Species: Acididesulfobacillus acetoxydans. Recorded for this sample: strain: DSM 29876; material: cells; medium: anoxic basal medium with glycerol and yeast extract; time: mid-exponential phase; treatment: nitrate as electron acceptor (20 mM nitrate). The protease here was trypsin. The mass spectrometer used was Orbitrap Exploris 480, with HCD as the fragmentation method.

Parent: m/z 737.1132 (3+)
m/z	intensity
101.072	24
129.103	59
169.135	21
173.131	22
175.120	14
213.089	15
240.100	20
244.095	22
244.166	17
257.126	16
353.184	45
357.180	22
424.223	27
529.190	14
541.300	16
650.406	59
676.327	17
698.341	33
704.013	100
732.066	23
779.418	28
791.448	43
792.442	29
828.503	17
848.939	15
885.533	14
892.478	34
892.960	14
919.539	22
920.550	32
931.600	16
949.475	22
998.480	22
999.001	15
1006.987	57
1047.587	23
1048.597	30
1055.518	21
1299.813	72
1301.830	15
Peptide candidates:
- QQLALDQLPGTLAVLLKYPK: fairly high
Modified residues: none
Chemical formula: C103H173N25O28
Calculated monoisotopic mass: 2208.2882 Da
Precursor mass error: +13.4 ppm
Bond coverage: 6 of 19
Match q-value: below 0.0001
Protein match: AAA ATPase central domain protein (DEACI_2569, A0A8S0W3Q4)
Species: Acididesulfobacillus acetoxydans
Residues the ladder does not order: A4-L5, D6-L8, P9-L12, A13-Y18, P19-K20
Peaks accounted for:
ion	m/z
y2	244.166
y8	931.600
y12	1299.813
y12++	650.406
y15++	828.503
y17++	920.550
b2	257.126
y1-H2O	129.103
b2-NH3	240.100
b3-NH3	353.184
b4-NH3	424.223
b7-H2O	779.418
b8-H2O	892.478
a1	101.072
int. LDQ	357.180